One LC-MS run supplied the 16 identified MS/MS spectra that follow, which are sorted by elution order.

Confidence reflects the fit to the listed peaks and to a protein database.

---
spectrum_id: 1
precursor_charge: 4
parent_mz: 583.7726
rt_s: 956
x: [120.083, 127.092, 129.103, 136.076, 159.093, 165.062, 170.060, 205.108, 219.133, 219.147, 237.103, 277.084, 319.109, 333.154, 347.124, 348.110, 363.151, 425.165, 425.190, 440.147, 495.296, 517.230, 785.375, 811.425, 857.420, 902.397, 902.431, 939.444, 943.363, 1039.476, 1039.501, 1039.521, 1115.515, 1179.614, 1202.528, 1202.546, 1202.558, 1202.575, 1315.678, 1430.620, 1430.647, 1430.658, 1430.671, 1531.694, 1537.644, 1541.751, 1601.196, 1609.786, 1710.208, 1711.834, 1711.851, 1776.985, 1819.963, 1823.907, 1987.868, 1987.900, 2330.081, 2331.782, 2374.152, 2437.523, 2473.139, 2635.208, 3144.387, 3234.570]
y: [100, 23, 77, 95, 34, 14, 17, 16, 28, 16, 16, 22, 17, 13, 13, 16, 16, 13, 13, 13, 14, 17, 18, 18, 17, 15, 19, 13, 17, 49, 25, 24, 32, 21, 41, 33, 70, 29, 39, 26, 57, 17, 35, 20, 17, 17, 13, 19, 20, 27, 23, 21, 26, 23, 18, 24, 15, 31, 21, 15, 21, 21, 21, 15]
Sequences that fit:
* KGSRHGSEEAYIDPIAM[Oxidation]EYY, 90%
Peaks accounted for: y7 = 902.397; b10 = 1039.501; b11 +Y = 1202.558; b13 +ID = 1430.671; b16 +PIA = 1711.834; b18 +M[Oxidation]E = 1987.900; imm(Y) = 136.076

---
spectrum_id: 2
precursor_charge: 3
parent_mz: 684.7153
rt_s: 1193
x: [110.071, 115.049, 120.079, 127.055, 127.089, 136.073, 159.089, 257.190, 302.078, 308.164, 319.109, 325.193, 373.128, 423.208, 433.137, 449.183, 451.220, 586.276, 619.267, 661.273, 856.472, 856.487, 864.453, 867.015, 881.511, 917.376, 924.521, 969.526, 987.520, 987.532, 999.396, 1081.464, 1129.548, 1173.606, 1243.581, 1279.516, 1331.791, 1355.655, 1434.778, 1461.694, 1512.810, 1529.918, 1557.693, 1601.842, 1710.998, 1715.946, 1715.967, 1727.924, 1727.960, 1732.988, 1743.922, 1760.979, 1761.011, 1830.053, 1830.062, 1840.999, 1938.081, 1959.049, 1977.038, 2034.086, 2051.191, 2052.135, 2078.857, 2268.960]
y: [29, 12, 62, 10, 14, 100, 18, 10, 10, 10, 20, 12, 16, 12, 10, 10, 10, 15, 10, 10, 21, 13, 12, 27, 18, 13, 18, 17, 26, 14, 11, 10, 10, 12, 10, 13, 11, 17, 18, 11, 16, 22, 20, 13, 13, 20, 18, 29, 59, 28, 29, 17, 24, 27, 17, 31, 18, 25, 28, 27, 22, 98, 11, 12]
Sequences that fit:
* NPLGRKVNWMVRLPVSEG, 90%
Peaks accounted for: y8 = 856.487; y9 +M = 987.532; y10 +W = 1173.606; y15 = 1727.924; y16 +L = 1840.999; y17 +P = 1938.081; y17++ = 969.526; b3 +NPL = 325.193; b15 = 1761.011; b16++ +S = 924.521; b3-NH3 = 308.164; b12-NH3 = 1434.778; b16-H2O = 1830.053; b17-H2O = 1959.049; imm(W) = 159.089

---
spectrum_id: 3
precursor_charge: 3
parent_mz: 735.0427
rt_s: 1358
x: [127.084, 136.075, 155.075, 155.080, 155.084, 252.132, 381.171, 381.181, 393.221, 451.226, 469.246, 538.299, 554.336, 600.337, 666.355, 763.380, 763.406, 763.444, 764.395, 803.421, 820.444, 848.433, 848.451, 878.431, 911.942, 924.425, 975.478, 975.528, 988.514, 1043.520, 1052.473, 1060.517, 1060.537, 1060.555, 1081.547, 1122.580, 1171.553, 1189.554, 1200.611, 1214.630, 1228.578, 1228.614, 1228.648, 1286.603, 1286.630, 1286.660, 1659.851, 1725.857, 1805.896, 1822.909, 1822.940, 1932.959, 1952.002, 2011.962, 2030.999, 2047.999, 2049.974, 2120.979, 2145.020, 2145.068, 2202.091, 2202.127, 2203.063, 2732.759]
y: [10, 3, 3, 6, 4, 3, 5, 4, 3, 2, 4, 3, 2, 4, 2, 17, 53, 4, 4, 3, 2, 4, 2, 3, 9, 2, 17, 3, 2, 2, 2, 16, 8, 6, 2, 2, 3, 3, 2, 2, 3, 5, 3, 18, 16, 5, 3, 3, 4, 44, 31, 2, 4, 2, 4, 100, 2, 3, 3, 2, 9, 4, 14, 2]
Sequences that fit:
* GPPEPGVRSFGFPDPQSRLY, 99%
Peaks accounted for: y4 = 538.299; y5 +Q = 666.355; y6 +P = 763.406; y7 +D = 878.431; y8 +P = 975.478; y9 +F = 1122.580; y15 = 1725.857; y16 +P = 1822.909; y17 +E = 1952.002; b2 +GP = 155.080; b3 +P = 252.132; b4 +E = 381.181; b11 = 1081.547; b12 +F = 1228.614; y16-NH3 = 1805.896; y18-H2O = 2030.999; a12 = 1200.611; imm(Y) = 136.075

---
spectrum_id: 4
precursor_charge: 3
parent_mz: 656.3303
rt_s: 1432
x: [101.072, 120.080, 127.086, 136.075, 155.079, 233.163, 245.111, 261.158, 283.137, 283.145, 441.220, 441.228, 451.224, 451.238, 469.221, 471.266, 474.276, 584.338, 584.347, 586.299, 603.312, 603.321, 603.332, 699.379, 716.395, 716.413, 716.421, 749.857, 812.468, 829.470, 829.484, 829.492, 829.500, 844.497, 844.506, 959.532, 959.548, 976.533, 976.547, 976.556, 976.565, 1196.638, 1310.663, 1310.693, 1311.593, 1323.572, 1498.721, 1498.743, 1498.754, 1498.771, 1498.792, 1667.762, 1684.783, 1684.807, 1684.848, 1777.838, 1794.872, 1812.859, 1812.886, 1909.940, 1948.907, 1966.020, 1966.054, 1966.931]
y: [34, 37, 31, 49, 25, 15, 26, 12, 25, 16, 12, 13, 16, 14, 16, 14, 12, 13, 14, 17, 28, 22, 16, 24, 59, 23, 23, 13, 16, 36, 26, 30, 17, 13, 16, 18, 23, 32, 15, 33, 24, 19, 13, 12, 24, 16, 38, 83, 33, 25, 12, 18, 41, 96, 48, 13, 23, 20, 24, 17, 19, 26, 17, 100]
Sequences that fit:
* GPQWGMNGYFLIERGKN, 99%
Peaks accounted for: y2 +KN = 261.158; y4 +RG = 474.276; y5 +E = 603.321; y6 +I = 716.413; y7 +L = 829.492; y8 +F = 976.556; y10 +GY = 1196.638; y11 +N = 1310.693; y13 +GM = 1498.743; y14 +W = 1684.807; y15 +Q = 1812.886; y16 +P = 1909.940; b2 +GP = 155.079; b3 +Q = 283.137; b4 +W = 469.221; y5-NH3 = 586.299; y6-NH3 = 699.379; y7-NH3 = 812.468; y8-NH3 = 959.532; y15-H2O = 1794.872; a2 = 127.086; a4 = 441.228; internal ERGK = 471.266; imm(Q) = 101.072; imm(F) = 120.080; imm(Y) = 136.075

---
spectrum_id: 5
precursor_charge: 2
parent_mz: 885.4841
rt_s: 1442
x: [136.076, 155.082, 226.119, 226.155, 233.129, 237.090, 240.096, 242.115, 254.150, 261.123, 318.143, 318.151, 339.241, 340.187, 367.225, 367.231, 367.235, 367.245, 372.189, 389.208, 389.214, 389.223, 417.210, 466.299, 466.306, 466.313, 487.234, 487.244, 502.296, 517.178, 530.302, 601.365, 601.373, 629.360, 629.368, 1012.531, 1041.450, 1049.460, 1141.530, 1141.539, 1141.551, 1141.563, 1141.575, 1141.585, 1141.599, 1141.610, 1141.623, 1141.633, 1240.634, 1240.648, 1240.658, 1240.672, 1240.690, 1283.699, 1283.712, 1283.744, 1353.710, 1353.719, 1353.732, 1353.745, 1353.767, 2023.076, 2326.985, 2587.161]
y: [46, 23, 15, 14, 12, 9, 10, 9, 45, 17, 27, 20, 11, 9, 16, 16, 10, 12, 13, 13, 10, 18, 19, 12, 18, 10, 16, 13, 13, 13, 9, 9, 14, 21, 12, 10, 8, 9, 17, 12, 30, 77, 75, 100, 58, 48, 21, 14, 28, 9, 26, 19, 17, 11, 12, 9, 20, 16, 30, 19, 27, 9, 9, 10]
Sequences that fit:
* YPGVLVPSSRGGLPLEE, 90%
Peaks accounted for: y4 = 487.244; y11 = 1141.585; y12 +V = 1240.658; y13 +L = 1353.732; b2 +YP = 261.123; b3 +G = 318.143; b4 +V = 417.210; b5 +L = 530.302; b6 +V = 629.368; b13 = 1283.712; a2 = 233.129; a6 = 601.373; internal PGV = 254.150; internal PLE = 340.187; internal PGVL = 367.235; internal PGVLV = 466.306; imm(Y) = 136.076

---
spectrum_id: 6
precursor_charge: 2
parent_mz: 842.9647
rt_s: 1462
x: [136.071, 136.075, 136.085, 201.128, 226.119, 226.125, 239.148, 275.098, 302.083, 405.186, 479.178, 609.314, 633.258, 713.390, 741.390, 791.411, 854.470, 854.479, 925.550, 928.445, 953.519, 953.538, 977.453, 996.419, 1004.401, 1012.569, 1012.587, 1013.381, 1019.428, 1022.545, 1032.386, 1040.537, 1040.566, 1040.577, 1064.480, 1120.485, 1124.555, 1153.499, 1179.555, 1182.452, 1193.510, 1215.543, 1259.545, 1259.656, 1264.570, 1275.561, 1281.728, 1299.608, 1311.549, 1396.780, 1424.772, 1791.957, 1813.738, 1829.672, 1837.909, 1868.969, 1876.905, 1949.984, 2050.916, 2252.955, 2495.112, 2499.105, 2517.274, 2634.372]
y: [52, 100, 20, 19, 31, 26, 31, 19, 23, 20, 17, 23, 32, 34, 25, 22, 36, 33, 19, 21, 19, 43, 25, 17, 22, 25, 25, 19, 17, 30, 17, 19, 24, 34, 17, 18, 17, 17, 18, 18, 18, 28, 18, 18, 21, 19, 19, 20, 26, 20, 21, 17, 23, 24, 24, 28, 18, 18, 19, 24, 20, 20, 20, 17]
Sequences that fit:
* APRDTTVLVSPSSILE, 90%
Peaks accounted for: b7 = 741.390; b8 +L = 854.470; b9 +V = 953.538; b10 +S = 1040.577; b14 = 1424.772; a7 = 713.390; a9 = 925.550; a14 = 1396.780

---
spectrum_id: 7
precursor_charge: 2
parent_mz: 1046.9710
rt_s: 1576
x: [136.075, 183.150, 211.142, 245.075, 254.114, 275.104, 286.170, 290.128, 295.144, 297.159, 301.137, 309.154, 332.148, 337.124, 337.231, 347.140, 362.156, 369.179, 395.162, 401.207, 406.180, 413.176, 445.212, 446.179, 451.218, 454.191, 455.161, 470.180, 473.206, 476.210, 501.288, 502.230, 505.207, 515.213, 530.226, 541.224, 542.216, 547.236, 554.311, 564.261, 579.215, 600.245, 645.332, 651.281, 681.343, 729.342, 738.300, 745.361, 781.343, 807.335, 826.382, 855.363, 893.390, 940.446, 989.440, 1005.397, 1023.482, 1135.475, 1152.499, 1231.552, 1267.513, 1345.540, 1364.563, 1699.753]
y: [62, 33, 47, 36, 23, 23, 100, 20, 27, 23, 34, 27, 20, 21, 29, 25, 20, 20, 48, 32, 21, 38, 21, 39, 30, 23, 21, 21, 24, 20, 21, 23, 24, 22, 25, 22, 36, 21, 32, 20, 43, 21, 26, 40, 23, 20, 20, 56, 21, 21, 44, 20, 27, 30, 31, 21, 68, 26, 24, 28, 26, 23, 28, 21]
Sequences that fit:
* EDPAYLHYYDPAGAEDPLG, 90%
Peaks accounted for: y4 = 401.207; y8 = 729.342; b2 +ED = 245.075; b7 = 826.382; b8 +Y = 989.440; b9 +Y = 1152.499; b10 +D = 1267.513; b11 +P = 1364.563; b4-H2O = 395.162; imm(Y) = 136.075

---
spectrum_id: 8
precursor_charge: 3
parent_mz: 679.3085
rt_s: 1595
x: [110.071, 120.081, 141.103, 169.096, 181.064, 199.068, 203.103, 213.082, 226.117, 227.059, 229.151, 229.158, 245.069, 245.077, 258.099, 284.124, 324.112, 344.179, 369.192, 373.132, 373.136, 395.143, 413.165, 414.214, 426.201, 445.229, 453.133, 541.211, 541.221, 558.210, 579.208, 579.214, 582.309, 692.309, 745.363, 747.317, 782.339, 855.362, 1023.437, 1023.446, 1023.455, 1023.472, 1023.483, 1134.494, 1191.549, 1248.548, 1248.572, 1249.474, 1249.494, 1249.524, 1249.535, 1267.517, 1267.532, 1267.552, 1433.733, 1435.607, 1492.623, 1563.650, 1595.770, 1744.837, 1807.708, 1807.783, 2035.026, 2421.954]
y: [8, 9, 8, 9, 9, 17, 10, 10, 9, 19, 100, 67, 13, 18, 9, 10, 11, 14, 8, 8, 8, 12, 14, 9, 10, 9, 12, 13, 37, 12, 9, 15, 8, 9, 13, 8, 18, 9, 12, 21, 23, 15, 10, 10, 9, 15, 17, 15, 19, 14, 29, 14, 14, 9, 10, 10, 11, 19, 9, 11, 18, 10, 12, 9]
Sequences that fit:
* EDPAYLHYYDPAGAEDPL, 90%
Peaks accounted for: y2 +PL = 229.158; y3 +D = 344.179; b2 +ED = 245.077; b4 +PA = 413.165; b10 = 1267.532; b12 +PA = 1435.607; b13 +G = 1492.623; b14 +A = 1563.650; b14++ = 782.339; b5-H2O = 558.210; b9-H2O = 1134.494; b10-H2O = 1249.524; internal PAG = 226.117; internal DPA = 284.124; internal GAED = 373.132; internal YLH = 414.214; internal PAGAED = 541.221; internal HYYD = 579.214; internal PAYLHY = 745.363; imm(H) = 110.071

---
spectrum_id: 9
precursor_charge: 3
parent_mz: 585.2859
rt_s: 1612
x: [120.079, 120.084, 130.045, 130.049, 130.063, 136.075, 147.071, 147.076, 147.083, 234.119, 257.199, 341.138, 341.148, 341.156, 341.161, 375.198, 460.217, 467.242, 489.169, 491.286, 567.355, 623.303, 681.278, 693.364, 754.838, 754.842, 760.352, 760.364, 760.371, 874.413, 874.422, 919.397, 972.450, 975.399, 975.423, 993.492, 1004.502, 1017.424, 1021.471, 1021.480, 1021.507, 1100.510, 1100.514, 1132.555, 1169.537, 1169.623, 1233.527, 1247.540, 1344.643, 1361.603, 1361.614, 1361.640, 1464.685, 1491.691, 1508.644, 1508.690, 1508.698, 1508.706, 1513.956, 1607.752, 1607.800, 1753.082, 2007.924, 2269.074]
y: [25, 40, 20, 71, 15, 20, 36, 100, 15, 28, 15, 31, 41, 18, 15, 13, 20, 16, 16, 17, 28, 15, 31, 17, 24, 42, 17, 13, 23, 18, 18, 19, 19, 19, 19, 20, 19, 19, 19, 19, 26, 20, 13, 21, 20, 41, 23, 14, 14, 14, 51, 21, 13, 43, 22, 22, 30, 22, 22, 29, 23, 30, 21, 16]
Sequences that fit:
* NFDLNRNFPDQFVQ, 90%
Peaks accounted for: y1 +Q = 147.076; b6 = 760.371; b7 +N = 874.413; b8 +F = 1021.480; b11 +PDQ = 1361.614; b12 +F = 1508.690; b12++ = 754.842; b13 +V = 1607.752; y1-NH3 = 130.049; y3-H2O = 375.198; y9-H2O = 1132.555; b9-H2O = 1100.514; a8 = 993.492; imm(F) = 120.079

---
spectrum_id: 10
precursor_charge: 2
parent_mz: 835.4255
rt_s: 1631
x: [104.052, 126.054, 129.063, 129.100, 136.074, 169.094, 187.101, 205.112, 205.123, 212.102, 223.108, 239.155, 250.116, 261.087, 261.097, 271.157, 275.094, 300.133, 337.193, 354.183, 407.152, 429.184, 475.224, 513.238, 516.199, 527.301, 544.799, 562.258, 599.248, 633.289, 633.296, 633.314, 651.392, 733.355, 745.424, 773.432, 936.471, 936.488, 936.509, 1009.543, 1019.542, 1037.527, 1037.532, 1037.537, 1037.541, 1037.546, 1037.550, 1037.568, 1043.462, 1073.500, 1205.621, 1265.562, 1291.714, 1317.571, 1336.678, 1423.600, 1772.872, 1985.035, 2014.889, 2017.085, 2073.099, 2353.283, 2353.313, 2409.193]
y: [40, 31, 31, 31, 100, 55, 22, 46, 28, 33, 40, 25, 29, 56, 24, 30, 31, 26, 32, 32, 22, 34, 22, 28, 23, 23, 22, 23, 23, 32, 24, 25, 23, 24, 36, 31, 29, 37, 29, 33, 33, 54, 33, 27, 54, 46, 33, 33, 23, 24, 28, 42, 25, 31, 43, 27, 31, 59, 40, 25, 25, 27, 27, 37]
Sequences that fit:
* AADIRFVYTPAMESV, 99%
Peaks accounted for: y6 = 633.289; b5 = 527.301; b7 +FV = 773.432; b8 +Y = 936.488; b9 +T = 1037.541; b11 +PA = 1205.621; b12 +M = 1336.678; b13++ +E = 733.355; b9-H2O = 1019.542; a9 = 1009.543; imm(M) = 104.052; imm(Y) = 136.074

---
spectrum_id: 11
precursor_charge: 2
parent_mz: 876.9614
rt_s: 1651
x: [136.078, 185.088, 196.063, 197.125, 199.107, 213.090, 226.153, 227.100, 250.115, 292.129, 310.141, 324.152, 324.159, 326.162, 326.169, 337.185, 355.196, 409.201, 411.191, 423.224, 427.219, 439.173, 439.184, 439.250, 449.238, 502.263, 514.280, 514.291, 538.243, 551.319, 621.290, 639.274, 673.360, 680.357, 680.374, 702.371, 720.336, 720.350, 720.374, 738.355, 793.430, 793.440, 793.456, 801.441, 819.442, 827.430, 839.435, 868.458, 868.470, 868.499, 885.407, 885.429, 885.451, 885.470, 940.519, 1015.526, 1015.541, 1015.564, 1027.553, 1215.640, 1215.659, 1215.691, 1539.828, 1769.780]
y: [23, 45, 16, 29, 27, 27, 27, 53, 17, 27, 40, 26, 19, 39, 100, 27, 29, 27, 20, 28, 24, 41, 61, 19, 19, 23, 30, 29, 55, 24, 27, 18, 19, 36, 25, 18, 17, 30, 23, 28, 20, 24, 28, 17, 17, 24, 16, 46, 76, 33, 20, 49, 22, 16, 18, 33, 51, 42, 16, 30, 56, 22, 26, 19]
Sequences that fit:
* DPPEVTVFPKEPVELG, 99%
Peaks accounted for: y5 = 514.291; y8 +PKE = 868.470; y9 +F = 1015.541; y11 +TV = 1215.659; y15++ = 819.442; b2 +DP = 213.090; b3 +P = 310.141; b4 +E = 439.184; b5 +V = 538.243; b7 +TV = 738.355; b8 +F = 885.429; b15++ = 839.435; b3-H2O = 292.129; b6-H2O = 621.290; b7-H2O = 720.350; prec-NH3++ = 868.458; internal PPE = 324.152; internal PEV = 326.169; internal PKE-H2O = 337.185; internal PKE = 355.196; internal PPEV = 423.224; internal PEVT = 427.219; internal PVEL = 439.250; internal FPKE = 502.263; internal PKEPV = 551.319; internal PKEPVE = 680.357

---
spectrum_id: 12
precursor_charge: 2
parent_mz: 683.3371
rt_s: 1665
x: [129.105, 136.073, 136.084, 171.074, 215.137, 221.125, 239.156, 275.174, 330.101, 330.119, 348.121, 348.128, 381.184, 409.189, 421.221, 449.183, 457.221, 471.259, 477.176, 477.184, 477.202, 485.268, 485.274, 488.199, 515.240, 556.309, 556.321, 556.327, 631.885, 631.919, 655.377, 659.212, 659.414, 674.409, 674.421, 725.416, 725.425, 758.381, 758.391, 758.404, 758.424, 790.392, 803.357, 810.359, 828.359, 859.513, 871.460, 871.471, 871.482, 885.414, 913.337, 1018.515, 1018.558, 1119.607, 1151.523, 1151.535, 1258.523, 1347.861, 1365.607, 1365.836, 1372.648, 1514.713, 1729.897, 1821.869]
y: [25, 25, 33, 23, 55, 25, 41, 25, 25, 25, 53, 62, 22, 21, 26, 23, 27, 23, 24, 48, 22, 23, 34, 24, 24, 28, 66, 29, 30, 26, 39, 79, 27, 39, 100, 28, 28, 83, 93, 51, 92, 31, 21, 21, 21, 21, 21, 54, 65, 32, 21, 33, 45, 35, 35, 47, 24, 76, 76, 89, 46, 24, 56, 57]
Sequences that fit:
* DMTFICVARNPV, 99%
Peaks accounted for: y2 +PV = 215.137; y4 +RN = 485.274; y5 +A = 556.321; y6 +V = 655.377; y7 +C = 758.404; y8 +I = 871.482; y9 +F = 1018.558; y10 +T = 1119.607; b3 +DMT = 348.121; b7 = 810.359; b10 +ARN = 1151.535; b4-H2O = 477.184

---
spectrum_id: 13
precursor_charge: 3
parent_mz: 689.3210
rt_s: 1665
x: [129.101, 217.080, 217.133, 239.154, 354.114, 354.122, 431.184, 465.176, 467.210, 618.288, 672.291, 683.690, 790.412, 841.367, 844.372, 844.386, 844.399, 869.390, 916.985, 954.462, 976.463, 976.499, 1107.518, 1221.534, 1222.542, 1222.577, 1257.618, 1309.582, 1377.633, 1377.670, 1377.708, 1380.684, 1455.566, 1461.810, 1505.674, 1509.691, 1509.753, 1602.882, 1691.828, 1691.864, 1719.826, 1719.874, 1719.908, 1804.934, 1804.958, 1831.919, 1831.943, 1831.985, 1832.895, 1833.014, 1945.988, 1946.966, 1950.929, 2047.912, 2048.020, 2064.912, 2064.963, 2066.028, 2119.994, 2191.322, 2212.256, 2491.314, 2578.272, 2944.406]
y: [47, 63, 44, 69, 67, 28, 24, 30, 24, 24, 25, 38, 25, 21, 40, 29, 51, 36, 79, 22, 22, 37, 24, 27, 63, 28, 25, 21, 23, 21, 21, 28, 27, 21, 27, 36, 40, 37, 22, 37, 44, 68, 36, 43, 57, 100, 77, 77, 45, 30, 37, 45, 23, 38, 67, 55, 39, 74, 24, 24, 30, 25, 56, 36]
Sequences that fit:
* IDIREYWMDPEGEMKPG, 90%
Peaks accounted for: y6 = 618.288; y8 +PE = 844.386; b6 = 790.412; b7 +W = 976.499; b8 +M = 1107.518; b9 +D = 1222.542; b12 +PEG = 1505.674

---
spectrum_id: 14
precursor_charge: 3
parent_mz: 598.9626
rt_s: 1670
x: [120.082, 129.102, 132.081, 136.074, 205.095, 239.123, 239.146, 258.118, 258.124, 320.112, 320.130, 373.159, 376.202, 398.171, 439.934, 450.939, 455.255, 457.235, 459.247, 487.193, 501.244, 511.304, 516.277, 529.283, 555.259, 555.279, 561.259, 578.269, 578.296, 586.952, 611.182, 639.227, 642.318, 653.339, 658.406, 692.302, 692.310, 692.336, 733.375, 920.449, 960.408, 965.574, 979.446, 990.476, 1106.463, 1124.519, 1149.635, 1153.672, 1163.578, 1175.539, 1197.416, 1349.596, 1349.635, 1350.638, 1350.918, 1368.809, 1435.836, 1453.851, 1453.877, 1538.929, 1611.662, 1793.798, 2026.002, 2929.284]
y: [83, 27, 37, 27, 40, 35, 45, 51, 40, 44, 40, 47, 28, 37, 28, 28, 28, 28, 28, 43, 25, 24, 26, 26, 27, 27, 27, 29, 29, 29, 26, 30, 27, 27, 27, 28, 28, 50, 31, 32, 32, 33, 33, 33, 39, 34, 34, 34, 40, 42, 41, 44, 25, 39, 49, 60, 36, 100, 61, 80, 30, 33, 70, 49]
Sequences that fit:
* AWGTLAAFGDLNSDKQT, 90%
Peaks accounted for: y5 = 578.269; y6 +N = 692.310; y8 +DL = 920.449; y10 +FG = 1124.519; b2 +AW = 258.124; b5 +GTL = 529.283; b10 = 990.476; y5-NH3 = 561.259; y9-NH3 = 960.408; b7-H2O = 653.339; imm(F) = 120.082

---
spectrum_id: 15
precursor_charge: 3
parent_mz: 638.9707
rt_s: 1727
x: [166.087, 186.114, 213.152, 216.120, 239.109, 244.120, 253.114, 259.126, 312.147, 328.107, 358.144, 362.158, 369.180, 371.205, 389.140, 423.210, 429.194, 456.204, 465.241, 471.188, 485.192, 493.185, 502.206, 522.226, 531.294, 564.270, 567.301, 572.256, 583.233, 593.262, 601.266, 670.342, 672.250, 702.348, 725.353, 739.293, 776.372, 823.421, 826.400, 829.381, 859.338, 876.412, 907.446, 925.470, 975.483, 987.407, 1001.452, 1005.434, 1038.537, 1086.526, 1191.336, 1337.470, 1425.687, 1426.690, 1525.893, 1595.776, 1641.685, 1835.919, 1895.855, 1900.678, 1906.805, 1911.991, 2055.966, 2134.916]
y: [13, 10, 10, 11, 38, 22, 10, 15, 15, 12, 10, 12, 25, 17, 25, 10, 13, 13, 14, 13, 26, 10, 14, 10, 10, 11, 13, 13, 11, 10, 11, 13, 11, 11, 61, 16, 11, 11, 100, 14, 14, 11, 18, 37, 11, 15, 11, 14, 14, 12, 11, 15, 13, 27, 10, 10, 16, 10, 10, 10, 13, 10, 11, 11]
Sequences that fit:
* EMDLSDWLVTPQESHK, 90%
Peaks accounted for: y3 +SHK = 371.205; y6 +PQE = 725.353; y7 +T = 826.400; y8 +V = 925.470; y11++ +DWL = 670.342; y12 +S = 1426.690; y8-H2O = 907.446; b4-H2O = 471.188; b7-H2O = 859.338; internal TPQE = 456.204

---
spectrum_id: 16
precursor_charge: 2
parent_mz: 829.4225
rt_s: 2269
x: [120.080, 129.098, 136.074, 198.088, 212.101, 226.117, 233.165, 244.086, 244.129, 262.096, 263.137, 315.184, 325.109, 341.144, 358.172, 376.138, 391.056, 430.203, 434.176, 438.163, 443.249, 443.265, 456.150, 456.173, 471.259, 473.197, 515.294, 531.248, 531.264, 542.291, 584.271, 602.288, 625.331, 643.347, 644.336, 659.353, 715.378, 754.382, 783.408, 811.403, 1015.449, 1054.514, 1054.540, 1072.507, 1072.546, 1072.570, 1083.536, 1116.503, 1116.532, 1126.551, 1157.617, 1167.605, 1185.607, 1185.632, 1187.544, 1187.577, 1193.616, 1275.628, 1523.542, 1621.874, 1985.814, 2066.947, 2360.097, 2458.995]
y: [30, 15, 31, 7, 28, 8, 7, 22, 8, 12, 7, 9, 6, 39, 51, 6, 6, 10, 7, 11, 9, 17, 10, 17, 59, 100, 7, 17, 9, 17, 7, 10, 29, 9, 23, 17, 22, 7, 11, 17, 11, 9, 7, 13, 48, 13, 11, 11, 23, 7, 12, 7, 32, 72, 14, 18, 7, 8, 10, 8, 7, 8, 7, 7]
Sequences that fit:
* [Gln->pyro-Glu]-QVFLATWKDIPNEN, 90%
Peaks accounted for: y4 = 473.197; y9 = 1116.532; y10 +A = 1187.577; b3 +[Gln->pyro-Glu]-QVF = 358.172; b4 +L = 471.259; b5 +A = 542.291; b6 +T = 643.347; b9 +WKD = 1072.546; b10 +I = 1185.632; y4-NH3 = 456.173; b3-NH3 = 341.144; b6-H2O = 625.331; b7-H2O = 811.403; b9-H2O = 1054.540; b10-H2O = 1167.605; b13-H2O++ = 754.382; a4 = 443.265; internal PN = 212.101; internal KD = 244.129; internal WK = 315.184; imm(F) = 120.080

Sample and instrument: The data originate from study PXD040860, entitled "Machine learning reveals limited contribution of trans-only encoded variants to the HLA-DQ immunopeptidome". Species: Homo sapiens. HLA-DQ affinity purification with SPVL3 antibody from cell pellets, acid elution, offline C18 RP-HPLC fractionation at pH 2 (2-min fractions), with iRT peptides added; nanoLC C18 gradient, TripleTOF 5600, positive mode IDA with CID. The peptides were measured without protease digestion. The experiment used TripleTOF 5600 as its mass spectrometer.